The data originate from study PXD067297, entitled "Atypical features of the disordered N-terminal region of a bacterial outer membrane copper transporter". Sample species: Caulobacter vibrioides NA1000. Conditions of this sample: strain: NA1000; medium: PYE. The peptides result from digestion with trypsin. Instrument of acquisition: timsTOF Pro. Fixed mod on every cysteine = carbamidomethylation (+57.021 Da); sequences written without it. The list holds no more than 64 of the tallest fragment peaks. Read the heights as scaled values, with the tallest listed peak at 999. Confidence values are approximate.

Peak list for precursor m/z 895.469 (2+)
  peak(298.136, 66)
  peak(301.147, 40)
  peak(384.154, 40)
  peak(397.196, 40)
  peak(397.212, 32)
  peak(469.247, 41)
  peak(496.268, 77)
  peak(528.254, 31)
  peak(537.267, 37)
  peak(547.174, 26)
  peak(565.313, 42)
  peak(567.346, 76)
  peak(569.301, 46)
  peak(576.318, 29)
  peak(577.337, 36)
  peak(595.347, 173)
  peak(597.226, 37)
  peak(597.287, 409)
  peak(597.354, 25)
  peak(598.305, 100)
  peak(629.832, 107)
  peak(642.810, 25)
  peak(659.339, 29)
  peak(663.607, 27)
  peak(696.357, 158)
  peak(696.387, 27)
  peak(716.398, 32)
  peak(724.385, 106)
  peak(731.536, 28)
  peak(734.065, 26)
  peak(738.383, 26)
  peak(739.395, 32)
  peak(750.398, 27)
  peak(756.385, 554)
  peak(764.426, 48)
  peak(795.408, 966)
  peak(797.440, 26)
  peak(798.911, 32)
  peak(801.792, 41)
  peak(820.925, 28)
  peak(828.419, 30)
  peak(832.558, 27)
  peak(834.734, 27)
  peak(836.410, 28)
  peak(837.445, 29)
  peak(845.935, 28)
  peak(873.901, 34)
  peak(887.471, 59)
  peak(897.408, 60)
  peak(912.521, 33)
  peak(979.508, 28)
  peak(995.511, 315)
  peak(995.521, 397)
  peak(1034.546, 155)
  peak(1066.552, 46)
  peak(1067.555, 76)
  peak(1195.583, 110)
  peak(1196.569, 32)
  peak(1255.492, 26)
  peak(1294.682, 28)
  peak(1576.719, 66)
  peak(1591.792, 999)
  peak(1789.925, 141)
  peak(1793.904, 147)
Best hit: VVPAEVEAPAAPPTNEAK (prob. 90%)
PTMs: none
Formula: C79H128N20O27
Calculated monoisotopic mass: 1788.9258 Da
Taxon: Caulobacter vibrioides
Precursor neutral mass: 1788.923 Da
Matched peaks:
| m/z | ion |
|---|---|
| 496.268 | b5 |
| 567.346 | a6 |
| 577.337 | b6-H2O |
| 595.347 | b6 |
| 597.287 | internal PAEVEA |
| 598.305 | y12^2 |
| 659.339 | y6 |
| 696.387 | a7 |
| 724.385 | b7 |
| 738.383 | y7-H2O |
| 756.385 | y7 |
| 845.935 | y17^2 |
| 995.511 | y10 |
| 1034.546 | b11 |
| 1066.552 | y11 |
| 1195.583 | y12 |
| 1294.682 | y13 |
| 1591.792 | y16 |
| 1789.925 | parent |